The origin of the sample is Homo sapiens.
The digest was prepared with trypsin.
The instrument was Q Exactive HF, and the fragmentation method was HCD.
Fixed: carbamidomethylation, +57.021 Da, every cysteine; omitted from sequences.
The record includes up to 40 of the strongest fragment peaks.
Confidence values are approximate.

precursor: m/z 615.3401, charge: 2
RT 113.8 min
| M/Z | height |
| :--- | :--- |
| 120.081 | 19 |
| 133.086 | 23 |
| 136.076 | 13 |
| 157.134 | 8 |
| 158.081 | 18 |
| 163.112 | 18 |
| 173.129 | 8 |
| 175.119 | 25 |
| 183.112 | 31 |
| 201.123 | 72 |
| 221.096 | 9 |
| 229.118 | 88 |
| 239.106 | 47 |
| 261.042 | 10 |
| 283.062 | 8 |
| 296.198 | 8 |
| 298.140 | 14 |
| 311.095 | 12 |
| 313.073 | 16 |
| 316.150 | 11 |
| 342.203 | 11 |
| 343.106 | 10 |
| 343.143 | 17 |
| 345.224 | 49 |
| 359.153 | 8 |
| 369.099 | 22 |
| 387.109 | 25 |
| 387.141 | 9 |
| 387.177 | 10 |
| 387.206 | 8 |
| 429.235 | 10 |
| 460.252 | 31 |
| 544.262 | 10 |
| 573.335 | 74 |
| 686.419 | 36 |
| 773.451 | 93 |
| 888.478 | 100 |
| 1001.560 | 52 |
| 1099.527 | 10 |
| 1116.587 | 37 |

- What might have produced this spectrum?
  LDLDSIIDAVR
Match confidence: high

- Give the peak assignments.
  175.12 y1, 345.22 y3, 460.25 y4, 573.34 y5, 686.42 y6, 773.45 y7, 888.48 y8, 1001.56 y9, 1116.59 y10, 229.12 b2, 342.20 b3, 544.26 b5, 201.12 a2, 298.14 LDS-H2O internal, 316.15 LDS internal, 429.24 LDSI internal

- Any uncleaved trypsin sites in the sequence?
  There are none.

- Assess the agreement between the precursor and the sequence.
  Theoretical m/z = 615.3404, thus error = -0.5 ppm.

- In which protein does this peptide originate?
  Keratin, type II cytoskeletal 1b (KRT77, Q7Z794), residues 329 to 339.

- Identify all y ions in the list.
  y1, y3, y4, y5, y6, y7, y8, y9 and y10.